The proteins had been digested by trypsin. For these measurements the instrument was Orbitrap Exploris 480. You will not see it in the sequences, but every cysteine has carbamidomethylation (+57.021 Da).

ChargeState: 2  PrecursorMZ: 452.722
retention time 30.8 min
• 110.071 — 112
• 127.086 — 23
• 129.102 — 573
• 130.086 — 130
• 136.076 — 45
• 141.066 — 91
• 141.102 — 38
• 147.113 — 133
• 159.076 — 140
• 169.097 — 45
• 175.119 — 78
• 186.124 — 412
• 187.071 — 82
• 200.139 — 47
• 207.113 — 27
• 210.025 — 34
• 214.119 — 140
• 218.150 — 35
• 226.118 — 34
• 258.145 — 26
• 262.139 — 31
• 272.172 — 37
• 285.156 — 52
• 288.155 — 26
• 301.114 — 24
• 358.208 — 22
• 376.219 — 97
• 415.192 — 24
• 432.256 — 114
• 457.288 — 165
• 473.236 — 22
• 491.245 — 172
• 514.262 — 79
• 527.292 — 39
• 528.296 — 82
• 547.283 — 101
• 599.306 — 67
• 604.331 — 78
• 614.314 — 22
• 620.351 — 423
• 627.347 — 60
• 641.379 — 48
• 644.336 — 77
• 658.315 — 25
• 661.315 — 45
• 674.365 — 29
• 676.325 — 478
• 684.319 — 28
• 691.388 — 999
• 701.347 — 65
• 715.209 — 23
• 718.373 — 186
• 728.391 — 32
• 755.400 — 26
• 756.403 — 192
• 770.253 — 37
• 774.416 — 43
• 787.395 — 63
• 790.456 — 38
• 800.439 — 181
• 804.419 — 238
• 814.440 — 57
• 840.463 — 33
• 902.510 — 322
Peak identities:
147.113: y1 +K
218.150: y2 +A
376.219: y4 +GT
491.245: y5 +D
604.331: y6 +I
718.373: y7 +N
187.071: b2 +GE
301.114: b3 +N
129.102: y1-H2O
130.086: y1-NH3
200.139: y2-H2O
358.208: y4-H2O
473.236: y5-H2O
701.347: y7-NH3
159.076: a2
First choice: GENIDGTAK
P(correct): 99%
Theoretical neutral mass: 903.4298 Da
Share of listed intensity explained: 25%
Residues whose order the peaks leave open: G1-E2, G6-T7